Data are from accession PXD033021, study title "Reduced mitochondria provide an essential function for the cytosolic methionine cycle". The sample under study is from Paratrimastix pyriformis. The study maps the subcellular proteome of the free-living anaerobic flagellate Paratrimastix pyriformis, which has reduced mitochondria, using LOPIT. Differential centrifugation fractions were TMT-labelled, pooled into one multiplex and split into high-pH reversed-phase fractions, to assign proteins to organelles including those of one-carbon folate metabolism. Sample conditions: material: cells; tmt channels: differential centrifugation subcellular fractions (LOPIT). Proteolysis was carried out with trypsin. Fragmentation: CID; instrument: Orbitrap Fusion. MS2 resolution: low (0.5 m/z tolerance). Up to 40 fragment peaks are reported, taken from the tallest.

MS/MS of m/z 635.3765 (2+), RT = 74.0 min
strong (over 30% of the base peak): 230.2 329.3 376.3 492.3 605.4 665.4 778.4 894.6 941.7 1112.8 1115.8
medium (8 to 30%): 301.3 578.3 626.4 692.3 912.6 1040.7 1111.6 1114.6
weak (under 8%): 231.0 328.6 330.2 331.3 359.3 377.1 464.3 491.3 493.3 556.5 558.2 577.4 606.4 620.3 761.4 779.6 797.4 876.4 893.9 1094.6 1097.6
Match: (tmt)-VYISSDK(tmt) (almost certain)
Precursor mass error: +0.2 ppm
Explained intensity: 73%
Bonds covered: 6 of 6
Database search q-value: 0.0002
Protein: H/ACA ribonucleoprotein complex subunit (PAPYR_1175, A0ABQ8USB6)
Protein positions: 115-121
Taxon: Paratrimastix pyriformis
Observed mass: 1268.738 Da
Residues the ladder does not order: none
Ions assigned: 376.3 (y1) | 491.3 (y2) | 578.3 (y3) | 665.4 (y4) | 778.4 (y5) | 941.7 (y6) | 329.3 (b1) | 492.3 (b2) | 605.4 (b3) | 692.3 (b4) | 894.6 (b6) | 359.3 (y1-NH3) | 876.4 (b6-H2O) | 301.3 (a1) | 464.3 (a2) | 577.4 (a3) | 626.4 (p-H2O^2) | 377.1 (y1 isotope) | 493.3 (b2 isotope) | 606.4 (b3 isotope) | 779.6 (y5 isotope)